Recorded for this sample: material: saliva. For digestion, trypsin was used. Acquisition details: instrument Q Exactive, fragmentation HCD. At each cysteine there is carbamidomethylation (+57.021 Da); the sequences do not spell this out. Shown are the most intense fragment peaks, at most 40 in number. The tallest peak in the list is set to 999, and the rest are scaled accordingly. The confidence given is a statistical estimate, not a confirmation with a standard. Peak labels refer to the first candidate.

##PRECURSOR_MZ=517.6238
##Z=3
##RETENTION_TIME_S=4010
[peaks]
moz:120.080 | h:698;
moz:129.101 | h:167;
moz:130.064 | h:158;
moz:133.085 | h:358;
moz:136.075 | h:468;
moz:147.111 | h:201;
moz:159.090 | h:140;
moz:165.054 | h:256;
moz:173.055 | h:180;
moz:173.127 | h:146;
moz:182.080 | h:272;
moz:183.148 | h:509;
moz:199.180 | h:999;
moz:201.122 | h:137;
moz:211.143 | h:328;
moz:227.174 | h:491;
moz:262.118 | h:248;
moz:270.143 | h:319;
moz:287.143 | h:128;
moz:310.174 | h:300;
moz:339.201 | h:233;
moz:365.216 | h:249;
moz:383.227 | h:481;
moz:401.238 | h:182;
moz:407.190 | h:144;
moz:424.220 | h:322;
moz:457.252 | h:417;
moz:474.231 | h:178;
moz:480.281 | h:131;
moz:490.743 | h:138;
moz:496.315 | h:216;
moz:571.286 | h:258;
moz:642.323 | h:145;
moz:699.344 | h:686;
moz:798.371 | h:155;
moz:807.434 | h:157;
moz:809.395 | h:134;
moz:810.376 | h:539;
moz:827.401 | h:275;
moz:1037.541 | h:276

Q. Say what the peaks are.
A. 120.08 is imm(F); 129.10 is y1-H2O; 136.08 is imm(Y); 147.11 is y1; 173.13 is int(IS-CO); 183.15 is int(IP-CO); 199.18 is a2; 201.12 is int(IS); 211.14 is int(IP); 227.17 is b2; 262.12 is int(FN); 310.17 is y2; 339.20 is int(PLQ); 383.23 is b4-H2O; 401.24 is b4; 407.19 is y3-NH3; 424.22 is y3; 496.32 is b5-H2O; 571.29 is y4; 642.32 is y5; 699.34 is y6; 810.38 is y7-NH3; 827.40 is y7; 1037.54 is y9

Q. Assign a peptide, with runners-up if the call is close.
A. LISSIPLQGAFNYK, probability 99%